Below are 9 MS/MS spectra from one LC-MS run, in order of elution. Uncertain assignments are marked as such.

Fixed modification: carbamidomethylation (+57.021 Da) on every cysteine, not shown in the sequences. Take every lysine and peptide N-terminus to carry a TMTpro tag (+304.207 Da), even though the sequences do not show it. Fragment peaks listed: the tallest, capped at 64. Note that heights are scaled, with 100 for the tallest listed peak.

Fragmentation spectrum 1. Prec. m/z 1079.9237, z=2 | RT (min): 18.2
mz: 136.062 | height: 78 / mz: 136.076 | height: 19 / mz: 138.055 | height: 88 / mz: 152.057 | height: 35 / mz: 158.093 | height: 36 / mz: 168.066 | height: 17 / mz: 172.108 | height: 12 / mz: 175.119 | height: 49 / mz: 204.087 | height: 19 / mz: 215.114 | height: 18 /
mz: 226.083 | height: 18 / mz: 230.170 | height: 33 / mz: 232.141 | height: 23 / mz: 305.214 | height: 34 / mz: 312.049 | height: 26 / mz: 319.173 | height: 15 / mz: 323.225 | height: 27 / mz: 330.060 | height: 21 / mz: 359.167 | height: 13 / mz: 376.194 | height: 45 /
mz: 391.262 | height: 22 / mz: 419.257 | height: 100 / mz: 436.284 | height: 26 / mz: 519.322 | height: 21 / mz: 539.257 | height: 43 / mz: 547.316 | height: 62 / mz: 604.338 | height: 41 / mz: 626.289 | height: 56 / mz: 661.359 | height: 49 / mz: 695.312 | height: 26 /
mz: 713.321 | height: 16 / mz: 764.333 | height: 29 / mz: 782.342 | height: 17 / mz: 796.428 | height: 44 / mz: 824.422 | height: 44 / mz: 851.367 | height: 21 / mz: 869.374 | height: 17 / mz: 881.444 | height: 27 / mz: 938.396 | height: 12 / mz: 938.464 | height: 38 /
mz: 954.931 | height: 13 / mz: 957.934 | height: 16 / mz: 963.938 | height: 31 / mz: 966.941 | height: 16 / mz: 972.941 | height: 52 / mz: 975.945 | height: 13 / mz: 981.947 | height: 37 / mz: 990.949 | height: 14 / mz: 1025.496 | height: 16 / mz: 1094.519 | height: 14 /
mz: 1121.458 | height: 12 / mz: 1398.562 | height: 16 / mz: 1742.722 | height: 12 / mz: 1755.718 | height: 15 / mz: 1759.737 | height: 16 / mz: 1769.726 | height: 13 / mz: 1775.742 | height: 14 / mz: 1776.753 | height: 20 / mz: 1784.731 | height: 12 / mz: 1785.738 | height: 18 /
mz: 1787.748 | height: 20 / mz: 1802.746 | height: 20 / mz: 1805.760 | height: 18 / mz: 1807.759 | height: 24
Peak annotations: immonium Y 136.08, y1-NH3 158.09, y1 175.12, y2-NH3 215.11, y2 232.14, cleaved tag 305.21, y3 319.17, y4-NH3 359.17, y4 376.19, a1 391.26, b1 419.26, a2 519.32, y5 539.26, b2 547.32, b3 604.34, y6 626.29, b4 661.36, y7-H2O 695.31, y7 713.32, y8-H3PO4 782.34, a5 796.43, b5 824.42, y9-H3PO4 869.37, b6 881.44, b7 938.46, b8 1025.50, b9-H3PO4 1094.52
Plausible peptides: {"NQGGYGGSS(ph)SS(ph)SSYGSGR": 0.45, "NQGGYGGSS(ph)SSS(ph)SYGSGR": 0.35, "NQGGYGGSS(ph)SSSS(ph)YGSGR": 0.05}

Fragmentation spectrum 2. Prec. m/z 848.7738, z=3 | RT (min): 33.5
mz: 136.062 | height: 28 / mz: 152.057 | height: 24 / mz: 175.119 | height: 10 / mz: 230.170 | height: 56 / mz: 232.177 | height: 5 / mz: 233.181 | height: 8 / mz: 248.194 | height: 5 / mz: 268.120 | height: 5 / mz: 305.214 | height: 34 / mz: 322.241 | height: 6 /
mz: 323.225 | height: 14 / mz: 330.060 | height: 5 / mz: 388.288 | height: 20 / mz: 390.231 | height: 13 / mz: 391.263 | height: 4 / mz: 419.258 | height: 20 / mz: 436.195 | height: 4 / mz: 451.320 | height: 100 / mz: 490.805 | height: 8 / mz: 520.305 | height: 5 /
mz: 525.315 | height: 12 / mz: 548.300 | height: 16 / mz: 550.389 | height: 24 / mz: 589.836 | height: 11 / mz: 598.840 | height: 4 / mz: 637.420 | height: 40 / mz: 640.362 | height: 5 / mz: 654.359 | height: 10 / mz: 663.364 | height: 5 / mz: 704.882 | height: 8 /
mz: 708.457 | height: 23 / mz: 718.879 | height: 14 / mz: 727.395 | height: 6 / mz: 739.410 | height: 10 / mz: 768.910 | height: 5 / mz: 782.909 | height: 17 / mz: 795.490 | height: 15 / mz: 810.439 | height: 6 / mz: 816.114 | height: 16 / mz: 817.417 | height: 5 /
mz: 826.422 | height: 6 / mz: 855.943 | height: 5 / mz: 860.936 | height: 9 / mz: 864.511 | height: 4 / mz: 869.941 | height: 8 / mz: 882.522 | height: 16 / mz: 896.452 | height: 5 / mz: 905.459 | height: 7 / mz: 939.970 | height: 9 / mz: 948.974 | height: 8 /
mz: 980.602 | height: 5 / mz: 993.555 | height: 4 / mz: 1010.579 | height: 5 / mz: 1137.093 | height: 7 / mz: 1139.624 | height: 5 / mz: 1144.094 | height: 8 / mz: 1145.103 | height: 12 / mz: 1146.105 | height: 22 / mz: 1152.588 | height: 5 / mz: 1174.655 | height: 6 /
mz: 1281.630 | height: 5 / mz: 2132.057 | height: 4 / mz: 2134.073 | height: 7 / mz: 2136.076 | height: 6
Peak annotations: cleaved tag 305.21, a1 391.26, b1 419.26, y1 451.32, b3^2 490.81, a2 520.31, b4-H3PO4^2 525.32, b2 548.30, y2 550.39, b5-H3PO4^2 589.84, y3 637.42, b6-H3PO4^2 654.36, y4 708.46, b7-H3PO4^2 718.88, b8-H3PO4^2 782.91, y5 795.49, prec-H3PO4^3 816.11, b9-H3PO4^2 826.42, y6-H2O 864.51, b10-H3PO4^2 869.94, y6 882.52, b11-H3PO4^2 905.46, b12-H3PO4^2 948.97, b3 980.60, y7-NH3 993.56, y7 1010.58, y8 1139.62
Plausible peptides: {"NEKS(ph)EEEQSSASVK": 0.99}
Modifications: phosphorylation on S4 | Theoretical neutral mass: 2543.2938 Da | Mass error: +2.3 ppm | Bond coverage: 11 of 13

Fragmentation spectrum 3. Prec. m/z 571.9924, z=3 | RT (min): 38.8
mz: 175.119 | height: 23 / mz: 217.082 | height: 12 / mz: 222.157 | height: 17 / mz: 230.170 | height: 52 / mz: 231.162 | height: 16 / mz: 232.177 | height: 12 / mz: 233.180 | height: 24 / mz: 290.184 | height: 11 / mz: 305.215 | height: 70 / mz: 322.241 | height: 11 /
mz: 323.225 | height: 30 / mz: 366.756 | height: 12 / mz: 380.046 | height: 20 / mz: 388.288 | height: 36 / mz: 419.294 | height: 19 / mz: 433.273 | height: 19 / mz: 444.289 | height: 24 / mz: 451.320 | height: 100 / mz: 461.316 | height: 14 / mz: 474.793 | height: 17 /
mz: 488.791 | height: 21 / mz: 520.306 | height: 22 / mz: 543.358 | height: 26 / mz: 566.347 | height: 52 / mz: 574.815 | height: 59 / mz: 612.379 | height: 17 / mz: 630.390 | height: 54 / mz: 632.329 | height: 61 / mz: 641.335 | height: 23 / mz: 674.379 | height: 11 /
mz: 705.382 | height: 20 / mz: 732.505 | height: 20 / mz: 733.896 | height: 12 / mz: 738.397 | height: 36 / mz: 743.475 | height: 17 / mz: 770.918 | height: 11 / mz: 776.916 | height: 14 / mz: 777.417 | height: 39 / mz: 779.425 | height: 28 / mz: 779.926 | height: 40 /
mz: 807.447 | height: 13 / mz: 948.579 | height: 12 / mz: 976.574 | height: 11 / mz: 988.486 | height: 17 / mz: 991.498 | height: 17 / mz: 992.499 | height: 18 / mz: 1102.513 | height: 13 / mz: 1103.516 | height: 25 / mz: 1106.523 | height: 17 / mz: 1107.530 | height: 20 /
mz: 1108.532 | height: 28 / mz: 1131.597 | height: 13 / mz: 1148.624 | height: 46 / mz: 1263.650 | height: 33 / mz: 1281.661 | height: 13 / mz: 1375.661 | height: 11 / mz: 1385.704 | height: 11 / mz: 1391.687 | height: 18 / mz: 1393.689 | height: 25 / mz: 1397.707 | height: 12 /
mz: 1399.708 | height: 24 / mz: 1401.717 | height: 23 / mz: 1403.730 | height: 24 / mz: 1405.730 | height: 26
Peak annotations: b1^2 231.16, cleaved tag 305.22, y1 451.32, b1 461.32, b6^2 488.79, b2-NH3 543.36, y2 566.35, b8^2 574.82, b3-NH3 630.39, b9^2 632.33, y4 738.40, b4-NH3 743.48, a6 948.58, b6 976.57, b8-NH3 1131.60, b8 1148.62, b9 1263.65
Plausible peptides: {"RVSISEGDDK": 0.90}
Modifications: only the fixed ones | Theoretical neutral mass: 1712.9554 Da | Mass error: -0.0 ppm | Bond coverage: 4 of 9

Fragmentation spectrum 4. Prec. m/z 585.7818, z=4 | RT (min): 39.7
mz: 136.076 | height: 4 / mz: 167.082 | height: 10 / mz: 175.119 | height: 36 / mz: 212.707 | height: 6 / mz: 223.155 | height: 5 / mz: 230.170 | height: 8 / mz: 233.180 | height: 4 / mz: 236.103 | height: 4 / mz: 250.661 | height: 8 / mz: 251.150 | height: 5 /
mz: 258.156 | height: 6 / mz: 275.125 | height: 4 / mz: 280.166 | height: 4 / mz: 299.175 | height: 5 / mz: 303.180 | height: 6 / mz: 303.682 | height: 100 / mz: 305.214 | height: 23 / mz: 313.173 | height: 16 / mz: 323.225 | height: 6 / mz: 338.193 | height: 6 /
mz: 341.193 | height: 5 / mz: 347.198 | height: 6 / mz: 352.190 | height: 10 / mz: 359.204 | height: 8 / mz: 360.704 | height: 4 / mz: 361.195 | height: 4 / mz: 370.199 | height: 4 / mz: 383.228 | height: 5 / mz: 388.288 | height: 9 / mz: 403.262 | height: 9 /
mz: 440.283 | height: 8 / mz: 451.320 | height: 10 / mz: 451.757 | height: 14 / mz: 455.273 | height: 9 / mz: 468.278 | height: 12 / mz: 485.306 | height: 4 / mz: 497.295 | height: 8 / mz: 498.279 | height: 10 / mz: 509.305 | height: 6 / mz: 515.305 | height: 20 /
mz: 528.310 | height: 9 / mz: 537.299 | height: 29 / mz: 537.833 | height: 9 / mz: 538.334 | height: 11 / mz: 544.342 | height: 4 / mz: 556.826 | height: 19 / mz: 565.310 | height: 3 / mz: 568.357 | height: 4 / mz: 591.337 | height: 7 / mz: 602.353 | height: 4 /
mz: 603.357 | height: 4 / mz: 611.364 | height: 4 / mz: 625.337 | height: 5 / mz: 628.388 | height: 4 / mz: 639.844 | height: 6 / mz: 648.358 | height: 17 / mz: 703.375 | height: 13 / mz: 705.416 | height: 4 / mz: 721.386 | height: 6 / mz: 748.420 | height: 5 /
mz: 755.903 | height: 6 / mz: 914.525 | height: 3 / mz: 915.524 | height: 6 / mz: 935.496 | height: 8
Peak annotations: immonium Y 136.08, y1 175.12, y4^2 258.16, cleaved tag 305.21, int. PSR 341.19, y6^2 383.23, a1 440.28, y7^2 451.76, b1 468.28, y4-H2O 497.30, y4-NH3 498.28, y4 515.31, b2-H3PO4 537.30, y9^2 556.83, y10-H3PO4^2 591.34, y5-NH3 611.36, y5 628.39, y11-H3PO4^2 648.36, b4-H3PO4 721.39, y6-NH3 748.42, y13-H3PO4^2 755.90
Plausible peptides: {"YS(ph)PSQNS(ph)PIHHIPSRR": 0.95}
Modifications: phosphorylation on S2 and phosphorylation on S7 | Theoretical neutral mass: 2339.0898 Da | Mass error: +3.5 ppm | Bond coverage: 7 of 15

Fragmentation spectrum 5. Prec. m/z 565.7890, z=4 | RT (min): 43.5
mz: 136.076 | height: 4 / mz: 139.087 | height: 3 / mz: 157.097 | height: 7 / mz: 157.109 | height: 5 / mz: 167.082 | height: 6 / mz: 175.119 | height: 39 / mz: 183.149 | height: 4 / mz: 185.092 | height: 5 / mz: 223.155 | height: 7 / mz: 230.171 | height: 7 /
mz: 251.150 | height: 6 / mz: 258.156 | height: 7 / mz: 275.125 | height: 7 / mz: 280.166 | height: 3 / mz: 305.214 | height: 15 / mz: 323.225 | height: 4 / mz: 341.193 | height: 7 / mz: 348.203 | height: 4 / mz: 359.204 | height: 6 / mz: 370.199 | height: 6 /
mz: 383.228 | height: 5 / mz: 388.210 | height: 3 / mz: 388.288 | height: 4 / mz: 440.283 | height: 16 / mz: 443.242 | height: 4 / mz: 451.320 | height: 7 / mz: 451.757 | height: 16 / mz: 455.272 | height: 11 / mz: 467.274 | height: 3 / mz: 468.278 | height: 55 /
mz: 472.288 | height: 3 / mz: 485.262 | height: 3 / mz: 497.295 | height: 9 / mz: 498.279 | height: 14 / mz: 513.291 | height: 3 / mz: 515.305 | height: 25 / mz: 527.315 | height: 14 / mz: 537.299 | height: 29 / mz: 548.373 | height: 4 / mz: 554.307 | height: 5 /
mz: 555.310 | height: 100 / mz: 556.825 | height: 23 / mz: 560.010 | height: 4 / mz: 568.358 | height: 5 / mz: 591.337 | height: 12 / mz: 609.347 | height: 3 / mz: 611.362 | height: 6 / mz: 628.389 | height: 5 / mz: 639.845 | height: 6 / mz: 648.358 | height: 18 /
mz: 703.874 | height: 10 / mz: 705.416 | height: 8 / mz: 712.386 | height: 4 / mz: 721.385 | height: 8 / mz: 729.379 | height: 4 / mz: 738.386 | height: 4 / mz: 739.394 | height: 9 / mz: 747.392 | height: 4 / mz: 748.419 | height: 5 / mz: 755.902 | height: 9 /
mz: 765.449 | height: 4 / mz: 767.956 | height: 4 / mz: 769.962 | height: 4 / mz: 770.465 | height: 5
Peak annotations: immonium Y 136.08, int. SP-CO 157.10, y1-H2O 157.11, int. SP-H2O 167.08, y1 175.12, int. SP 185.09, int. IH-CO 223.16, int. IH 251.15, y4^2 258.16, int. HH 275.13, cleaved tag 305.21, int. PSR 341.19, int. PIH 348.20, y6^2 383.23, int. IHH 388.21, a1 440.28, y7-NH3^2 443.24, y7^2 451.76, b1 468.28, int. PIHH 485.26, y4-H2O 497.30, y4-NH3 498.28, y4 515.31, a2 527.32, b2-H2O 537.30, b2 555.31, y9^2 556.83, y10-H3PO4^2 591.34, y5-NH3 611.36, y5 628.39, y11-H3PO4^2 648.36, y12-H3PO4^2 712.39, b4-H2O 721.39, b4 739.39, y6-NH3 748.42, y13-H3PO4^2 755.90, y6 765.45
Plausible peptides: {"YSPSQNS(ph)PIHHIPSRR": 0.99}
Modifications: phosphorylation on S7 | Theoretical neutral mass: 2259.1235 Da | Mass error: +1.5 ppm | Bond coverage: 9 of 15

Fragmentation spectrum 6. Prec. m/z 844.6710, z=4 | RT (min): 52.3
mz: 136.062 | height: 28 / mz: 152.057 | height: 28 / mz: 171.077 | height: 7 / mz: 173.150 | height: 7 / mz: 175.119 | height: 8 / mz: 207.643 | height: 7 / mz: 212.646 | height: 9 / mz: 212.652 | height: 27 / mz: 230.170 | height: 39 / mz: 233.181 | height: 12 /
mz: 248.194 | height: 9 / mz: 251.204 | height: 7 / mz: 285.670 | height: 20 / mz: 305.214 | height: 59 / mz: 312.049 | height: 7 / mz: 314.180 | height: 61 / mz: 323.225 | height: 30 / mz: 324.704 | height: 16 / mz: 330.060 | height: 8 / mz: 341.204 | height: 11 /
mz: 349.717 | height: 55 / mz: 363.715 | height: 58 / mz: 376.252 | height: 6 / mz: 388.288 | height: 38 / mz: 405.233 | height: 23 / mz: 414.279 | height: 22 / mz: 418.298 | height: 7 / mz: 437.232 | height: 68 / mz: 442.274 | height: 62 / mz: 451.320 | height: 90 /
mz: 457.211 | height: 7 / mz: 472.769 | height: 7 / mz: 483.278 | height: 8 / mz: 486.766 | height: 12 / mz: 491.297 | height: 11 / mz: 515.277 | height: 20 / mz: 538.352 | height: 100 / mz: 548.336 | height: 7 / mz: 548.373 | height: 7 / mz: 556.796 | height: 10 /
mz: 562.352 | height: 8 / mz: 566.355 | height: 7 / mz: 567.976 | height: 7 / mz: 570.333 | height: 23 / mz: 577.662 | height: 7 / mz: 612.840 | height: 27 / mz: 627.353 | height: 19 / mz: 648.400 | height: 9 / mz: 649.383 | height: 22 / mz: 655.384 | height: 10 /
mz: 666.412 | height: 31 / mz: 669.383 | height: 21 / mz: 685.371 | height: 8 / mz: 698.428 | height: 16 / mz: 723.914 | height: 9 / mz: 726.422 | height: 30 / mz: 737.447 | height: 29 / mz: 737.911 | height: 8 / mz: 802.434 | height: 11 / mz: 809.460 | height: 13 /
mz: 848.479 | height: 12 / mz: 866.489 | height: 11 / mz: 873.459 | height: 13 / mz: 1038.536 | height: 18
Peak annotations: b2^2 285.67, cleaved tag 305.21, b3^2 314.18, y3-H2O^2 324.70, b4^2 363.72, a1 414.28, b5^2 437.23, b1 442.27, y1 451.32, b6^2 486.77, b7^2 515.28, y2 538.35, int. KD 548.34, b2 570.33, b3 627.35, y3-H2O 648.40, y3-NH3 649.38, y3 666.41, a4 698.43, b4 726.42, y4 737.45, b5-CH4SO 809.46, y5-H2O 848.48, y5 866.49, b5 873.46, y7 1038.54
Plausible peptides: {"HQGVM(ox)VGM(ox)GQKDS(ph)YVGDEAQSK": 0.70, "HQGVM(ox)VGM(ox)GQKDSY(ph)VGDEAQSK": 0.25}

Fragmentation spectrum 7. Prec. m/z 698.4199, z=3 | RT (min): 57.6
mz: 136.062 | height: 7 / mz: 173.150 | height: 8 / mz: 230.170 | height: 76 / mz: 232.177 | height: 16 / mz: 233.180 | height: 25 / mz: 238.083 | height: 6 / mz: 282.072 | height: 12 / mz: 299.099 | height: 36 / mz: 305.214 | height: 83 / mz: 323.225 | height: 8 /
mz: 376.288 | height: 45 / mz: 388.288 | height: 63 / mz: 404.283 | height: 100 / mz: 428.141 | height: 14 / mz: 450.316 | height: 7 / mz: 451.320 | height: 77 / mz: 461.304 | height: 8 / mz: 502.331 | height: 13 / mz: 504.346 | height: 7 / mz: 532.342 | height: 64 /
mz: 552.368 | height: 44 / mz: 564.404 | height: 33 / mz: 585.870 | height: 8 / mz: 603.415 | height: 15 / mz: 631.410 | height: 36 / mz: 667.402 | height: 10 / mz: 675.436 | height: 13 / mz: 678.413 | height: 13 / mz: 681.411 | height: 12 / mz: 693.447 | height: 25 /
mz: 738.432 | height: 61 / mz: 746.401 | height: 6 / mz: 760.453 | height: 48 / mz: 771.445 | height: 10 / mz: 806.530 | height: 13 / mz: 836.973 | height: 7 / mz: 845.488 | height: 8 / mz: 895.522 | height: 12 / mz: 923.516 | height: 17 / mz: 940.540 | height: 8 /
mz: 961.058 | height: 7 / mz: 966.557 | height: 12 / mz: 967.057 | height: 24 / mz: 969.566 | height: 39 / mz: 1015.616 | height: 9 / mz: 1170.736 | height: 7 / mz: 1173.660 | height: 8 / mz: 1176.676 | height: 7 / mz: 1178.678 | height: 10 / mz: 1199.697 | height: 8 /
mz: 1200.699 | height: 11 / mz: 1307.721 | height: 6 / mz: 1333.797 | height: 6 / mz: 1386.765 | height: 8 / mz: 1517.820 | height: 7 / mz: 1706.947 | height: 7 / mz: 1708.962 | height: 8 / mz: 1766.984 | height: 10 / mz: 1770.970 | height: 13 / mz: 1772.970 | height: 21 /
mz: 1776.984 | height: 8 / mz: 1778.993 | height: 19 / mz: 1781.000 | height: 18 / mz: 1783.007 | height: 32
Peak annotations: cleaved tag 305.21, a1 376.29, b1 404.28, y1 451.32, a2 504.35, b2 532.34, y2 552.37, y5^2 585.87, a3 603.42, b3 631.41, y6^2 667.40, b6^2 678.41, y3 681.41, y4 738.43, b4 760.45, b8^2 771.45, y9-NH3^2 836.97, y9^2 845.49, a5 895.52, b5 923.52, y5 1170.74, y6 1333.80
Plausible peptides: {"VQVEYKGETK": 0.99}
Modifications: only the fixed ones | Theoretical neutral mass: 2092.2350 Da | Mass error: +1.4 ppm | Bond coverage: 9 of 9

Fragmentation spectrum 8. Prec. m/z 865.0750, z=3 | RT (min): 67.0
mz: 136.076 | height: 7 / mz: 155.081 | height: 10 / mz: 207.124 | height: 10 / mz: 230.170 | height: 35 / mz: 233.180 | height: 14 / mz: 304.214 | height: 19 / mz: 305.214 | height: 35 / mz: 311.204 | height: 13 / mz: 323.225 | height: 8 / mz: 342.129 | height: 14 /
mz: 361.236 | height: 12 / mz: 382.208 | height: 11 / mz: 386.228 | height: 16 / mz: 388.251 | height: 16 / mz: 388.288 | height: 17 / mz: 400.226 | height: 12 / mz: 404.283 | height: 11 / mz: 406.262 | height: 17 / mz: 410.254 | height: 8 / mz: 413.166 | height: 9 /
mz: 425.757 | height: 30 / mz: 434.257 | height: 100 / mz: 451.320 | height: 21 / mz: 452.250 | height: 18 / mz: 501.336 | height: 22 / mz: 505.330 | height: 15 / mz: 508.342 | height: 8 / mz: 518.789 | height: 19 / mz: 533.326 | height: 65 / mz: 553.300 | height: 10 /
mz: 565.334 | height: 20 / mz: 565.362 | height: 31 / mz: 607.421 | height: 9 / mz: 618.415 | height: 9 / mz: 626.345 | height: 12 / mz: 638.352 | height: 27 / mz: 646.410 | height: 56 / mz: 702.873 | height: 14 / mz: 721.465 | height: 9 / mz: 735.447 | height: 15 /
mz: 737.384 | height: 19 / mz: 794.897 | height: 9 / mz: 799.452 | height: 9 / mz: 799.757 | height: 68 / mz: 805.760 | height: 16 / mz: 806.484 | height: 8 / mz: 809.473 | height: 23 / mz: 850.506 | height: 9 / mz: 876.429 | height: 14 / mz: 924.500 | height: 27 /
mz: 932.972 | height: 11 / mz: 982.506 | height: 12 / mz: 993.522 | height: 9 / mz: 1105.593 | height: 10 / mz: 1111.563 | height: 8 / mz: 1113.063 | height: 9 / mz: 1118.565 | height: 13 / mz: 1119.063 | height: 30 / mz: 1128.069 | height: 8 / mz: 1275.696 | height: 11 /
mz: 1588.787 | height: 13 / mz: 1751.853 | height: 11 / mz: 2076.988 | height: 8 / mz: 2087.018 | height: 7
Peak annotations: immonium Y 136.08, cleaved tag 305.21, y4^2 361.24, a1 406.26, y5^2 425.76, b1 434.26, y1 451.32, a2 505.33, y2 508.34, y7^2 518.79, b2 533.33, y8-H3PO4^2 553.30, y3 565.36, a3 618.42, y10-H3PO4^2 638.35, b3 646.41, y11-H3PO4^2 702.87, y4 721.47, b4 809.47, y5 850.51, b5 924.50, b6-H3PO4 993.52, y8-H3PO4 1105.59, y10-H3PO4 1275.70
Plausible peptides: {"EVLYDS(ph)EGLS(ph)ADERGGK": 0.99}
Modifications: phosphorylation on S6 and phosphorylation on S10 | Theoretical neutral mass: 2592.2007 Da | Mass error: +1.0 ppm | Bond coverage: 11 of 16

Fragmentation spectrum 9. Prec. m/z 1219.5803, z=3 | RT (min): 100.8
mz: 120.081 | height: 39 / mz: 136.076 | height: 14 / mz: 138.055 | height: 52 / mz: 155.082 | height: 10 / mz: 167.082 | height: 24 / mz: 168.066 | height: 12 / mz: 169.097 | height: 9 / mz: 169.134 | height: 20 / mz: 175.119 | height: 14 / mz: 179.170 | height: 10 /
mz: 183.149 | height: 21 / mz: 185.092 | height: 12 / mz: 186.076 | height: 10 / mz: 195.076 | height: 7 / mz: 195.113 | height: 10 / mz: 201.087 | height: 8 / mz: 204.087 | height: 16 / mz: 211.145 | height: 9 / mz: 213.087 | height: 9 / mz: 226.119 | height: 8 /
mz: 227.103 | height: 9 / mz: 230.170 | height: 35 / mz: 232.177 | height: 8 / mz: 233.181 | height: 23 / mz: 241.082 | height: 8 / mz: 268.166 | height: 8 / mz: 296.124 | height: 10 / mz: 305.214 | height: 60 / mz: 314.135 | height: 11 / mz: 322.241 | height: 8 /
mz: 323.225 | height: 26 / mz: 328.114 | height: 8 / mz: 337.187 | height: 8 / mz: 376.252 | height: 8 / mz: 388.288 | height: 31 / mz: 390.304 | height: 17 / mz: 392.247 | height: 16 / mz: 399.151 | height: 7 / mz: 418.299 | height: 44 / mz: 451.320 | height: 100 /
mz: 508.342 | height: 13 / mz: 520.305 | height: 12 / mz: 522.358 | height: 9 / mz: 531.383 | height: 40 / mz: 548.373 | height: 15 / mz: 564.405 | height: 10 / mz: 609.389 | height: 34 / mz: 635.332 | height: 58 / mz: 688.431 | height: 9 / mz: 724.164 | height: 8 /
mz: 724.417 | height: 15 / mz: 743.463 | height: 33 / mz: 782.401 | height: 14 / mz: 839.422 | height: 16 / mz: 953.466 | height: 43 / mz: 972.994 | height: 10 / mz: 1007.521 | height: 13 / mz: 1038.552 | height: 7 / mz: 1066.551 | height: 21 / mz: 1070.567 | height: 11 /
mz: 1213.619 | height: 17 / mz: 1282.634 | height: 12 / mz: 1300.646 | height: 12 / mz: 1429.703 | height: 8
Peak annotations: immonium F 120.08, immonium Y 136.08, cleaved tag 305.21, b1 392.25, y1 451.32, b2 520.31, y2 522.36, y3 609.39, b3 635.33, y4 724.42, b4 782.40, b5 839.42, b6 953.47, a7 1038.55, b7 1066.55, b8 1213.62, b9-H2O 1282.63, b9 1300.65, b10-H2O 1429.70
Plausible peptides: {"SQDFGNLFSFPSYS(ph)QKS(ph)EDDSAK": 0.20, "SQDFGNLFSFPS(ph)YSQKS(ph)EDDSAK": 0.15, "SQDFGNLFSFPSY(ph)SQKS(ph)EDDSAK": 0.15, "SQDFGNLFSFPS(ph)YS(ph)QKSEDDSAK": 0.10}

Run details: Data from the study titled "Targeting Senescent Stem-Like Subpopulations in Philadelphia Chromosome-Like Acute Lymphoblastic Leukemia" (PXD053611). The origin of the sample is Mus musculus. Sample conditions: run type: fraction series; material: leukemia cells from xenograft; health: CRLF2-rearranged Ph-like B-cell acute lymphoblastic leukemia; treatment: ruxolitinib in vivo; extract: TiO2 phosphopeptide enrichment; mixed channels: ruxolitinib 0, 3, 7, 28, 56 days in two xenograft models; fraction: 14. Enzyme: trypsin. Note that the data were acquired on Q Exactive HF with HCD fragmentation.